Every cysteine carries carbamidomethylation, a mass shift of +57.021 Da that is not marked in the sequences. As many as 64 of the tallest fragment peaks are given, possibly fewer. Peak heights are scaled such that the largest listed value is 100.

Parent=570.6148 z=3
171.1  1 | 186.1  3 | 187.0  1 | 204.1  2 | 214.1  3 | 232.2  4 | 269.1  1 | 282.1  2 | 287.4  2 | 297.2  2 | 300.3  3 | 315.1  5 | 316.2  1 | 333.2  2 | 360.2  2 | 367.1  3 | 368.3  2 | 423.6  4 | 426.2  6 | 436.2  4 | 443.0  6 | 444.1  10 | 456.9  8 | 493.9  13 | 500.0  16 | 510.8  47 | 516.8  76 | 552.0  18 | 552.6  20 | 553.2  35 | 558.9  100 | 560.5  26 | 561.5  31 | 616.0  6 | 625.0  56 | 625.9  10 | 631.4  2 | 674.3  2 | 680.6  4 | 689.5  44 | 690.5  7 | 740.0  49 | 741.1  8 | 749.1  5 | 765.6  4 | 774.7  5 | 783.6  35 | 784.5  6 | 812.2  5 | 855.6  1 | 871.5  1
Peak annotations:
560.5  y11^2
625.0  y12^2 +E
689.5  y13^2 +E
740.0  y14^2 +T
493.9  y14^3
783.6  y15^2 +S
812.2  y16^2 +G
232.2  b3 +SGS
616.0  y12-H2O^2
214.1  b3-H2O
315.1  b4-H2O
444.1  b5-H2O
Suggested sequence: SGSTEETTANTGTIGKR
Assignment confidence: 99%
Modifications: none | Formula: C67H116N22O30 | Calculated monoisotopic mass: 1708.8228 Da | Precursor mass error: -0.1 ppm | Intensity explained: 36% | Bond coverage: 6 of 16 | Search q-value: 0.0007 | Observed mass: 1708.823 Da | Order not fixed by the main ion series: T7-R17

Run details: The sample under study is from Saccharomyces cerevisiae. Sample details: material: Snf2-GFP affinity purification; extract: GFP nanobody pull-down, in-gel trypsin digest. Proteins were digested with trypsin. Measured on Orbitrap Fusion. The fragment scans are low resolution (about ±0.5 m/z).